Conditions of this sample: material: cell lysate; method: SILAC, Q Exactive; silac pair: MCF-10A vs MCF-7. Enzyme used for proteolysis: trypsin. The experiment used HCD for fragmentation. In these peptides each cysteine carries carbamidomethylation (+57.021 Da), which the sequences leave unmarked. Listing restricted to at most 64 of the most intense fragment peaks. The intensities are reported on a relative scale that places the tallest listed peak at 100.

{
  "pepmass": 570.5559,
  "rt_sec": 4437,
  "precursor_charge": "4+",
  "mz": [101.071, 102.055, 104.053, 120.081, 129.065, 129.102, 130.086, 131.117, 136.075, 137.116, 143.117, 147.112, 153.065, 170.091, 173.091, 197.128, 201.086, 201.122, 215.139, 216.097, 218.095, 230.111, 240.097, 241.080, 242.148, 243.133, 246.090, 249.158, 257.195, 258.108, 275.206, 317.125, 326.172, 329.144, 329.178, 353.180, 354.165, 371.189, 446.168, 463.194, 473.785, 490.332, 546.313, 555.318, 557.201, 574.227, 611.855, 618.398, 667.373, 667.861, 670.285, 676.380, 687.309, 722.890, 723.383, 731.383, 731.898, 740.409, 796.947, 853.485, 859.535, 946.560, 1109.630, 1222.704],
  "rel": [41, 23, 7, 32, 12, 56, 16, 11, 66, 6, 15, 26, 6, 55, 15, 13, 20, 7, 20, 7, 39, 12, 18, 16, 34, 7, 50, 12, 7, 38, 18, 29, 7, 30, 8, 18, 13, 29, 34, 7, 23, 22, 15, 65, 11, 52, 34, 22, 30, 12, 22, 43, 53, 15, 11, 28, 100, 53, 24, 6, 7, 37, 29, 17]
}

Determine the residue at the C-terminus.
Residue: lysine (K).

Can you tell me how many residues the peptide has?
A total of 19 residues.

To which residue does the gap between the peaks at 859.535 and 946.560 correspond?
Gap of 87.025 observed, consistent with residue mass 87.032 for serine (S).

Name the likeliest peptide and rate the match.
* NMAEQIIQEIYSQIQSKKK 0.99

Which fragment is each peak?
ion	m/z
y12-NH3++	731.898
Imm-Y	136.075
y9++	555.318
y1-H2O	129.102
b6	687.309
y12++	740.409
b5	574.227
b2	246.090
y11++	676.380
Imm-Q	101.071
a2	218.095
internal-EQ	258.108
y8	946.560
b4	446.168
internal-QI	242.148
y10++	611.855
internal-AEQ	329.144
y11-H2O++	667.373
b3	317.125
internal-EQI	371.189
y9	1109.630
y1	147.112
y13++	796.947
Imm-E	102.055
y8++	473.785
y4	490.332
b6-NH3	670.285
y5	618.398
internal-AE	201.086
internal-EI-CO	215.139
internal-EQI-H2O	353.180
internal-EQ-H2O	240.097
y2	275.206
y10	1222.704
y1-NH3	130.086
internal-AE-CO	173.091
y9-H2O++	546.313
y11-NH3++	667.861
internal-EQ-CO	230.111
b5-NH3	557.201
internal-SQI	329.178
Imm-M	104.053
internal-SQ	216.097
y7	859.535
y2-H2O	257.195
internal-EI	243.133
y14++	853.485

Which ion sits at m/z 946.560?
mz=946.560; ion=y8; description=the last 8 residues (SQIQSKKK), charge 1+

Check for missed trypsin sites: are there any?
2, on the C-terminal side of K17 and K18.

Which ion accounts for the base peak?
Ion: y12-NH3++. m/z: 731.898. Corresponds to the last 12 residues (QEIYSQIQSKKK), charge 2+ after loss of ammonia.